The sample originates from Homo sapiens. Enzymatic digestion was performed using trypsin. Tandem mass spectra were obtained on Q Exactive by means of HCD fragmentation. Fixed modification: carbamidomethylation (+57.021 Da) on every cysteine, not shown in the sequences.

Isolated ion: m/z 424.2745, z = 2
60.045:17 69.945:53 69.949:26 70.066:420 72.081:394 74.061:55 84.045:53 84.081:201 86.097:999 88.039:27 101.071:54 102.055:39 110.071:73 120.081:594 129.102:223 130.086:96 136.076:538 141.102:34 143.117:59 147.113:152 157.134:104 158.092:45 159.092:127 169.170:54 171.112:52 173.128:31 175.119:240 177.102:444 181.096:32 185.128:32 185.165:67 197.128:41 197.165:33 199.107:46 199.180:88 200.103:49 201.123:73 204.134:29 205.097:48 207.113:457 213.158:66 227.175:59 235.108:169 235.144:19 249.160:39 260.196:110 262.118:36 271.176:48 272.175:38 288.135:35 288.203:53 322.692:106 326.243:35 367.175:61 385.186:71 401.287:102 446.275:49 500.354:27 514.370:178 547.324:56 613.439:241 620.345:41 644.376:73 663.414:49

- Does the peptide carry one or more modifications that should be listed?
  Negative.

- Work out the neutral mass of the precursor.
  The value is 846.534 Da, the product of (m/z − 1.00728) and 2.

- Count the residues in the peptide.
  It has 7 residues.

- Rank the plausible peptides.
  AYVLLLR, very high, 99%

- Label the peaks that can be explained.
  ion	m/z
y1+	175.119
y2+	288.203
y3+	401.287
y4+	514.370
y5+	613.439
b2+	235.108
y1-NH3+	158.092
y2-NH3+	271.176
a2+	207.113
int. VL-CO	185.165
int. LL-CO	199.180
int. VL	213.158
int. LL	227.175
int. VLL	326.243
Imm-V	72.081
Imm-L/I	86.097
Imm-Y	136.076

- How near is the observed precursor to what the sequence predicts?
  The deviation from the calculated m/z of 424.2736 is +2.0 ppm.